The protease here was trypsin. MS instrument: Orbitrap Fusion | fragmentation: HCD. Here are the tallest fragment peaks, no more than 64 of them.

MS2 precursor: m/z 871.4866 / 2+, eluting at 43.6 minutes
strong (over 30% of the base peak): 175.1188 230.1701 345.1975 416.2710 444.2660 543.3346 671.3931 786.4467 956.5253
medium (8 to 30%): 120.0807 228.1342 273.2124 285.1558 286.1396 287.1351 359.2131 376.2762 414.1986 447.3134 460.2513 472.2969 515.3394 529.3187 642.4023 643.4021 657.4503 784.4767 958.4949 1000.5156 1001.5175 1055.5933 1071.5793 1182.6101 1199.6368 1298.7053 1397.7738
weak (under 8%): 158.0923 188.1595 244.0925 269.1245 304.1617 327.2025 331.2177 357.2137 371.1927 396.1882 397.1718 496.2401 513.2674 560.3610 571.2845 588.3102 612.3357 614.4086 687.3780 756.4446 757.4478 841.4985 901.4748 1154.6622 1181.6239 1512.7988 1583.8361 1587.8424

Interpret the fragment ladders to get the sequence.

Precursor record: m/z 871.4866 | charge 2+ | neutral mass 1740.959 Da.

y series, reading in from the C-terminus, initial value water plus a proton (19.018):
y1 175.1188: +156.1010 = R
y2 304.1617: +129.0429 = E
y(n) 460.2513: +156.0896 = a gap that fits R, or G + V (order open)
y(n) 588.3102: +128.0589 = Q
y(n) 687.3780: +99.0678 = V
y(n) 786.4467: +99.0687 = V
y(n) 901.4748: +115.0281 = D
y(n) 958.4949: +57.0201 = G
y(n) 1071.5793: +113.0844 = L/I
y(n) 1199.6368: +128.0575 = Q
y(n) 1298.7053: +99.0685 = V
y(n) 1397.7738: +99.0685 = V
Going from the last y ion to the whole peptide (MH+): 344.19 = D with the terminal +229.16

Series: b; read from: N-terminus; start: a proton (1.007):
b1 345.1975: +344.1902 = D with the terminal +229.16
b2 444.2660: +99.0685 = V
b3 543.3346: +99.0686 = V
b4 671.3931: +128.0585 = Q
b5 784.4767: +113.0836 = L/I
b6 841.4985: +57.0218 = G
b7 956.5253: +115.0268 = D
b8 1055.5933: +99.0680 = V
b9 1154.6622: +99.0689 = V

Sequence with mass gaps: (tmt)-DVVQLGDVVQ<gap 156.0896>ER. Mass does not tell L from I, so L stands for either.

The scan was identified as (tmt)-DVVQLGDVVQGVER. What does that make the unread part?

156.0896: GV, 156.090 by calculation
Peptide mass: 1740.957 Da (calculated).

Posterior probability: 99%
Explained peaks: 158.0923 y1-NH3, 175.1188 y1, 228.1342 int. VQ, 230.1701 intact tag, 285.1558 int. VQG, 286.1396 int. LGD, 287.1351 y2-NH3, 304.1617 y2, 327.2025 int. VVQ, 345.1975 b1, 371.1927 int. GDVV, 414.1986 int. QLGD, 416.2710 a2, 444.2660 b2, 460.2513 y4, 515.3394 a3, 543.3346 b3, 571.2845 y5-NH3, 588.3102 y5, 643.4021 a4, 671.3931 b4, 687.3780 y6, 784.4767 b5, 786.4467 y7, 841.4985 b6, 901.4748 y8, 956.5253 b7, 958.4949 y9, 1055.5933 b8, 1071.5793 y10, 1154.6622 b9, 1181.6239 y11-H2O, 1182.6101 y11-NH3, 1199.6368 y11, 1298.7053 y12, 1397.7738 y13